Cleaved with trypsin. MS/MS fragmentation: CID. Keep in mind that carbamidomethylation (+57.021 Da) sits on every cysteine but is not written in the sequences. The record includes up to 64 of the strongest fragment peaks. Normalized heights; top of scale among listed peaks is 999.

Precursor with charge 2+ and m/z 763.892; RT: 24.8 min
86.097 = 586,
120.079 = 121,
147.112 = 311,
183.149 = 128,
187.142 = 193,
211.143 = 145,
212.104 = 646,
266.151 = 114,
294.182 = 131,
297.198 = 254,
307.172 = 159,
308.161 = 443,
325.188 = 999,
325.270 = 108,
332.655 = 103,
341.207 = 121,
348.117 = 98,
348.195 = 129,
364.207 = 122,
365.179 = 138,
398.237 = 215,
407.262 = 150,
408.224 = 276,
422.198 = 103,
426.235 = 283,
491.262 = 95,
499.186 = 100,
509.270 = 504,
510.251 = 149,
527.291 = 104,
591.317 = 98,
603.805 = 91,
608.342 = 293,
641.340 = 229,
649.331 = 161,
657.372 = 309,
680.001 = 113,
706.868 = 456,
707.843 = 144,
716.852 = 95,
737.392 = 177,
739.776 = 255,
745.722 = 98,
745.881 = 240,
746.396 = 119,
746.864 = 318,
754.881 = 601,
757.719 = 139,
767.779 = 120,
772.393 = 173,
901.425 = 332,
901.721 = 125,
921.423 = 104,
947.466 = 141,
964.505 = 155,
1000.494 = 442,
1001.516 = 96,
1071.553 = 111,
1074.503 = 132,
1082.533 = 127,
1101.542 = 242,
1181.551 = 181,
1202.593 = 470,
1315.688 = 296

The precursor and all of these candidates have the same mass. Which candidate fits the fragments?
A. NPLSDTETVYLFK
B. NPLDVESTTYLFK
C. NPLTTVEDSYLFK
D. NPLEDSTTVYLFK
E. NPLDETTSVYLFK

Candidate C: NPLTTVEDSYLFK. Compare the matched b and y ions: 8 for A, 8 for B, 15 for C, 8 for D and 8 for E.

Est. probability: 99%
Peak annotations: 86.097 (immonium L/I) | 120.079 (immonium F) | 147.112 (y1) | 183.149 (int PL-CO) | 211.143 (int PL) | 212.104 (b2) | 294.182 (y2) | 307.172 (b3-H2O) | 308.161 (b3-NH3) | 325.188 (b3) | 398.237 (a4) | 407.262 (y3) | 408.224 (b4-H2O) | 426.235 (b4) | 509.270 (b5-H2O) | 510.251 (b5-NH3) | 527.291 (b5) | 608.342 (b6-H2O) | 649.331 (y11-H2O^2) | 657.372 (y5) | 706.868 (y12^2) | 737.392 (b7-H2O) | 754.881 (precursor-H2O^2) | 772.393 (y6) | 901.425 (y7) | 1000.494 (y8) | 1101.542 (y9) | 1202.593 (y10) | 1315.688 (y11)